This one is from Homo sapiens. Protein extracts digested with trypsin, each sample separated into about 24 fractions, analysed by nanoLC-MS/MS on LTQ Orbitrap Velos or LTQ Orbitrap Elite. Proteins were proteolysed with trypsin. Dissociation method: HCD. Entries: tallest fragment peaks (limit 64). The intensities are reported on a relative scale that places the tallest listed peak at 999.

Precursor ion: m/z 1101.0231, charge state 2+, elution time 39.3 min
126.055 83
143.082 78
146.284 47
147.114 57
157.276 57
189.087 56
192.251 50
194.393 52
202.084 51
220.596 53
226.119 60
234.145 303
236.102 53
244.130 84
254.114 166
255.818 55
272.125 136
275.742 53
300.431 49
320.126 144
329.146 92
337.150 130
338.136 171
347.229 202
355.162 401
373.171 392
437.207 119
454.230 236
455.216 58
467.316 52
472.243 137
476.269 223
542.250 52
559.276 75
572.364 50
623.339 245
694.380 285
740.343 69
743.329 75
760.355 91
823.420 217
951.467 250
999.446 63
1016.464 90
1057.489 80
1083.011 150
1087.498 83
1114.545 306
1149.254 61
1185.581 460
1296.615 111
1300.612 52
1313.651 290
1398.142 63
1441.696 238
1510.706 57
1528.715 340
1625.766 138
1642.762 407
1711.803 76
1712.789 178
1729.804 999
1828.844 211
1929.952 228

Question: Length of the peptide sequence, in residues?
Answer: Residues: 19.

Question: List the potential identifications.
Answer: [Acetyl]-QTTVSNSQQAYQEAFEISK (near certain)

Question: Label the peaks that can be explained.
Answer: a1 (143.082), y1 (147.114), internal-SN (202.084), y2 (234.145), a2 (244.130), b2-H2O (254.114), b2 (272.125), internal-QEA (329.146), y3 (347.229), b3-H2O (355.162), b3 (373.171), b4-H2O (454.230), b4-NH3 (455.216), b4 (472.243), y4 (476.269), b5-NH3 (542.250), b5 (559.276), y5 (623.339), y6 (694.380), b7-NH3 (743.329), b7 (760.355), y7 (823.420), y8 (951.467), b9-NH3 (999.446), b9 (1016.464), b10 (1087.498), y9 (1114.545), y10 (1185.581), y11-NH3 (1296.615), y11 (1313.651), y12 (1441.696), y13-H2O (1510.706), y13 (1528.715), y14-NH3 (1625.766), y14 (1642.762), y15-H2O (1711.803), y15-NH3 (1712.789), y15 (1729.804), y16 (1828.844), y17 (1929.952)